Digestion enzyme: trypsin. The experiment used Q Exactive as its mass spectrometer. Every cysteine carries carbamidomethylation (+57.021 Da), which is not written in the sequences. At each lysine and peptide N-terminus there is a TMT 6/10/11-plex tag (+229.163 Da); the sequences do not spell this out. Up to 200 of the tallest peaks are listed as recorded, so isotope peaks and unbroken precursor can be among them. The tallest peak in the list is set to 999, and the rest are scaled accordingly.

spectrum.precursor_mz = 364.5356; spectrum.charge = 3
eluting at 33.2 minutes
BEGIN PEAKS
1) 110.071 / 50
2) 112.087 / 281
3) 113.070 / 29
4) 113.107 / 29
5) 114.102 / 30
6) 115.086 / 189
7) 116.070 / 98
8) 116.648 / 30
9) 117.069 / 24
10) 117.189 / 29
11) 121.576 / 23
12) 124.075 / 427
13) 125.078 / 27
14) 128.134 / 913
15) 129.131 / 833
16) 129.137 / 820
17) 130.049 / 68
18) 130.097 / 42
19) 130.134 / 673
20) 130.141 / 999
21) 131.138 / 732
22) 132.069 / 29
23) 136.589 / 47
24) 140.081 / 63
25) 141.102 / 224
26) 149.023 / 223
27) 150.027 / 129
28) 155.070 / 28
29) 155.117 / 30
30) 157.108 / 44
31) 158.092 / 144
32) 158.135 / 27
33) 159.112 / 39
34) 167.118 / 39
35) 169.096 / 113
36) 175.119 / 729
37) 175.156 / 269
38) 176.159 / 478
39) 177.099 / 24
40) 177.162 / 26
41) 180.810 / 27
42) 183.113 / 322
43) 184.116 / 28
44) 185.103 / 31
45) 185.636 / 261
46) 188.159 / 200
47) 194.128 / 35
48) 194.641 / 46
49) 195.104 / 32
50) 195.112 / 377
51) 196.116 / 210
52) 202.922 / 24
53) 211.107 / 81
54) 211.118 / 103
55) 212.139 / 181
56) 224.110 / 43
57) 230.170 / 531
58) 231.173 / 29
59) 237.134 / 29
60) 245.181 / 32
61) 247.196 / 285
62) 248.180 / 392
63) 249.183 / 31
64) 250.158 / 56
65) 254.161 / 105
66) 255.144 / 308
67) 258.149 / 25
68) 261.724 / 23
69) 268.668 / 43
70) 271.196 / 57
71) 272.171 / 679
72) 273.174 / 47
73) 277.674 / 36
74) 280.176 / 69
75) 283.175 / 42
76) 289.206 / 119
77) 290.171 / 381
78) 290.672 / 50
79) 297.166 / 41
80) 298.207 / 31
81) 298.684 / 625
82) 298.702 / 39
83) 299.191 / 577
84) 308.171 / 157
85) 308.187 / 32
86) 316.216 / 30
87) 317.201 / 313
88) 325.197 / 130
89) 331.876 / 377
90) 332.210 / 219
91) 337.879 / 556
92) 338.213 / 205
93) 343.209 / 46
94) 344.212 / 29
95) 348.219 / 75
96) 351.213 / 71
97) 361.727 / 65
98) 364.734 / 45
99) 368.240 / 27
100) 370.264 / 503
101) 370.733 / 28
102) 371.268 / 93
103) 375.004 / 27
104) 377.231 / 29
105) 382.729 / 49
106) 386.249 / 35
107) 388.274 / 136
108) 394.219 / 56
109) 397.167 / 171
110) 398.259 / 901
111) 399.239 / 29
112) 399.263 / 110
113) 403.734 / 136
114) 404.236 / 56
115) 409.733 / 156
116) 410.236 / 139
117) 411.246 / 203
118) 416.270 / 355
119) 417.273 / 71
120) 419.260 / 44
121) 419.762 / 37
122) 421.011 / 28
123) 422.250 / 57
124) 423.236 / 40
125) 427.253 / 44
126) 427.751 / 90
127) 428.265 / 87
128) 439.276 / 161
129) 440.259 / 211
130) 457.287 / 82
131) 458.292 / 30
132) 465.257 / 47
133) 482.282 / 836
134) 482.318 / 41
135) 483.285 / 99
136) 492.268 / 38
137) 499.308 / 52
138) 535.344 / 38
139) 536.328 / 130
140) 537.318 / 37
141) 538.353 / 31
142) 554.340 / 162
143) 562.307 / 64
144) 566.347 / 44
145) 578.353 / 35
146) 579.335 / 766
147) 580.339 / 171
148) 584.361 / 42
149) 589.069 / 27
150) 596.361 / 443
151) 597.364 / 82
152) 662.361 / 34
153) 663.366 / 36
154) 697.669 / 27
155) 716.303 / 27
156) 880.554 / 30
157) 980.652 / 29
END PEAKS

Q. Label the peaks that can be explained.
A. y1 +R 175.119; y2 +P 272.171; y2²⁺ 136.589; y6²⁺ 348.219; b1 +S[Phospho] 397.167; y1-H2O 157.108; y1-NH3 158.092; y2-H2O 254.161; y2-NH3 255.144; y3-NH3 411.246; b4-H3PO4 566.347; b5-H3PO4²⁺ 361.727; precursor-H3PO4³⁺ 331.876; immonium R-NH3 112.087; tag ion 230.170; tag reporter 128.134; tag reporter 129.131; tag reporter 129.137; tag reporter 130.134; tag reporter 130.141; tag reporter 131.138; tag ion iso1 231.173; y2 iso1 273.174; precursor-H3PO4³⁺ iso1 332.210

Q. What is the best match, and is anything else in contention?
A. S[Phospho]PAVRPR [0.90]

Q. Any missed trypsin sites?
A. No missed cleavages.

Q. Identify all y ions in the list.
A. y1, y2 and y6.

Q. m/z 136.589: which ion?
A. m/z 136.589 is y2²⁺: the last 2 residues (PR), charge 2+.

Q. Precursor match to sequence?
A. Calculation gives m/z 364.5357, hence an error of -0.1 ppm.